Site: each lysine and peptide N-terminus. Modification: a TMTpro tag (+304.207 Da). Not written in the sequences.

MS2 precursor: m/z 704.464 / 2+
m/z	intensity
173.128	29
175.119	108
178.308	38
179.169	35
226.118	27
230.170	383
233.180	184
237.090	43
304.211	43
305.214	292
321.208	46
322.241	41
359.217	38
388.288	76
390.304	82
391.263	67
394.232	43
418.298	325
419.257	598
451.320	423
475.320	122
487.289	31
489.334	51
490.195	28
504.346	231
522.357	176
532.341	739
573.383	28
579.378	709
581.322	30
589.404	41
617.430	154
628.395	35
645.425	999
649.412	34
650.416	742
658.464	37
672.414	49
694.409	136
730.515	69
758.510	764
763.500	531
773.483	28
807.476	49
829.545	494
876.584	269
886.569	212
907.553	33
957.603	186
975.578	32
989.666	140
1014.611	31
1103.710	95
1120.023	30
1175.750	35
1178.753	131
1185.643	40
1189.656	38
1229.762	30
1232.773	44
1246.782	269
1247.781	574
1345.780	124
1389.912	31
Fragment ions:
451.320 y1
522.357 y2
579.378 y3
650.416 y4
763.500 y5
876.584 y6
989.666 y7
419.257 b1
532.341 b2
645.425 b3
758.510 b4
829.545 b5
886.569 b6
957.603 b7
628.395 b3-17
391.263 a1
504.346 a2
617.430 a3
730.515 a4
305.214 tag ion
Possible peptides: {"NLLLAGAK": "almost certain"}
PTMs: only the fixed ones
Calculated mass: 1406.9106 Da
Cleavages seen: 7 of 7
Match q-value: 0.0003
Source protein: Rabankyrin-5 (Ankfy1, Q810B6)
Position in protein: 924-931
Residues the ladder does not order: none

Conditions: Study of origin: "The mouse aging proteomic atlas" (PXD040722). Species sampled: Mus musculus. Tissue pulverised in liquid nitrogen; whole-tissue lysate in Laemmli buffer or low-soluble fraction after SDS/water washes; S-Trap trypsin digestion, TMT16plex labelling, high-pH RP fractionation; nano-LC C18 on Orbitrap Fusion Lumos, positive DDA. Protease: trypsin. Data were collected on Orbitrap Fusion Lumos.